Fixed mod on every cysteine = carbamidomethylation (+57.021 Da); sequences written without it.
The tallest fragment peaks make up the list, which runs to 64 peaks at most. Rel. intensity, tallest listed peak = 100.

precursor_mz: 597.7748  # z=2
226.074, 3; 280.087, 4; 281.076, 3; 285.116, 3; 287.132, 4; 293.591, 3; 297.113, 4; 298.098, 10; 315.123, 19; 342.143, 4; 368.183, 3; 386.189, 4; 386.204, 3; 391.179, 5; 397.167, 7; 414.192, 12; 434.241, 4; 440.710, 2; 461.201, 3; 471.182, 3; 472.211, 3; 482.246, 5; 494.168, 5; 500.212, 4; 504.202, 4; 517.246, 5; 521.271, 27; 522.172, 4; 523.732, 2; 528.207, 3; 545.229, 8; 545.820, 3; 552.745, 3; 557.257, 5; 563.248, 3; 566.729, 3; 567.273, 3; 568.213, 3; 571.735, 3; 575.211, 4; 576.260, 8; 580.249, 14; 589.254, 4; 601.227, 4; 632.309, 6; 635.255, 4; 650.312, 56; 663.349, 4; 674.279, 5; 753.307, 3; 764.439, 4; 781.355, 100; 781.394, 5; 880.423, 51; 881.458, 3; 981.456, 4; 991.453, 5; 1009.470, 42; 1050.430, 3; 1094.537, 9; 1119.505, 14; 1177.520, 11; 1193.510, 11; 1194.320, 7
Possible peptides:
1. NAVEMEANLFG	65%
2. NAEVMEANLFG	35%
The order of two neighbouring residues is in doubt.
What each peak is, taking the likeliest candidate: {"386.204": "a4", "397.167": "b4-NH3", "414.192": "b4", "517.246": "a5", "521.271": "y5", "528.207": "b5-NH3", "545.229": "b5", "589.254": "precursor-NH3++", "632.309": "y6-H2O", "650.312": "y6", "674.279": "b6", "781.355": "y7", "991.453": "y9-H2O", "1009.470": "y9", "1119.505": "b10"}

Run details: Protease for the digest: trypsin.